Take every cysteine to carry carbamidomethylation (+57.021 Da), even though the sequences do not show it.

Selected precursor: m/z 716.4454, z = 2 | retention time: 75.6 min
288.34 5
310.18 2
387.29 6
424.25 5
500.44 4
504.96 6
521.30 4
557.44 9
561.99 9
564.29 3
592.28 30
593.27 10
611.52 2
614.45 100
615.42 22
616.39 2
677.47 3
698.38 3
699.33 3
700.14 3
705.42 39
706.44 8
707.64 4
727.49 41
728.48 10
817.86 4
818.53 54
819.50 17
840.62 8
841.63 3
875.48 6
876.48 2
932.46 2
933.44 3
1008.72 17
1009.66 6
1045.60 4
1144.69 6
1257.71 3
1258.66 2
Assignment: (-17.03)-QVVNPALIGGLVIR
Est. probability: 99%
Chemical formula: C66H114N18O17; Error: +10.7 ppm; Explained intensity: 96%; Bond coverage: 12 of 13; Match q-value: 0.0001; Measured neutral mass: 1430.876 Da
Fragment annotation: 288.34 is y2 | 387.29 is y3 | 500.44 is y4 | 557.44 is y5 | 614.45 is y6 | 727.49 is y7 | 840.62 is y8 | 1008.72 is y10 | 504.96 is y10^2+ | 561.99 is y11^2+ | 611.52 is y12^2+ | 310.18 is b3 | 424.25 is b4 | 521.30 is b5 | 592.28 is b6 | 705.42 is b7 | 818.53 is b8 | 875.48 is b9 | 932.46 is b10 | 1045.60 is b11 | 1144.69 is b12 | 1257.71 is b13 | 564.29 is a6 | 677.47 is a7 | 593.27 is b6 13C | 615.42 is y6 13C | 706.44 is b7 13C | 728.48 is y7 13C | 819.50 is b8 13C | 841.63 is y8 13C | 876.48 is b9 13C | 1009.66 is y10 13C | 1258.66 is b13 13C

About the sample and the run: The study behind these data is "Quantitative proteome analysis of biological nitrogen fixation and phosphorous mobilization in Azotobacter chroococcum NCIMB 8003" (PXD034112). Sample conditions: organism: Azotobacter chroococcum; strain: NCIMB 8003; material: cells. The protein sample was treated with trypsin for digestion. The fragmentation method was CID, and the measurements were made on Orbitrap Fusion. Fragment m/z values are accurate only to about 0.5.